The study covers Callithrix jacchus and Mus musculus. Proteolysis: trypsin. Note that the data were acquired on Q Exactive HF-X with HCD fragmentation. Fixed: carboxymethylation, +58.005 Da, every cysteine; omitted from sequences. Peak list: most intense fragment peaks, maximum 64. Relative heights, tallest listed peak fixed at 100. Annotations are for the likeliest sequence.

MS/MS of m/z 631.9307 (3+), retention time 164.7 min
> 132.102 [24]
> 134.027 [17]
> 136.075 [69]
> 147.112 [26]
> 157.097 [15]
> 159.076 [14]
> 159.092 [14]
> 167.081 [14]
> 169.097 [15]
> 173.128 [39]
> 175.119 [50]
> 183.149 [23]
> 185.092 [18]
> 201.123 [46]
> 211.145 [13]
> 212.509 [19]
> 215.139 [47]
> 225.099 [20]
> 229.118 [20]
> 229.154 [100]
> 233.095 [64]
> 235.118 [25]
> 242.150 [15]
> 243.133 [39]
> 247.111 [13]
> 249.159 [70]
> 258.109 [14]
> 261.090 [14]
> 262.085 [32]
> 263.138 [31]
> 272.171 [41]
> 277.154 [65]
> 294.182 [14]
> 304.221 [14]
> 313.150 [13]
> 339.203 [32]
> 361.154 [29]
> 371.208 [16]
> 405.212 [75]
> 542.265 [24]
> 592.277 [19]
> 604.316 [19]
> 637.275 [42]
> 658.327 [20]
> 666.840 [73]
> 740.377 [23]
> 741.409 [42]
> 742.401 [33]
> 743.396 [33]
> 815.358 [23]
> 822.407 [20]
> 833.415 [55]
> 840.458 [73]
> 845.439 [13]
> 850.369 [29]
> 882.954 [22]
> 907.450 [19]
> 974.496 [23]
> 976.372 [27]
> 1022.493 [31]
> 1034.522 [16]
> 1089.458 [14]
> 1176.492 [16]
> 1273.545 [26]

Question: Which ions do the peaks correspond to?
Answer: y1+ +R (175.119), y3+ +TE (405.212), y4+ +H (542.265), y7+ +GTD (815.358), y8+ +C (976.372), y9+ +L (1089.458), y10+ +S (1176.492), y11+ +P (1273.545), y11++ (637.275), b2+ +CV (261.090), a1+ (134.027), a2+ (233.095), internal-VM(+15.99)N (361.154)

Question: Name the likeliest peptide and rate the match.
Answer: CVM(+15.99)NVPSLCGTDHTER
Estimated confidence: almost certain, 99%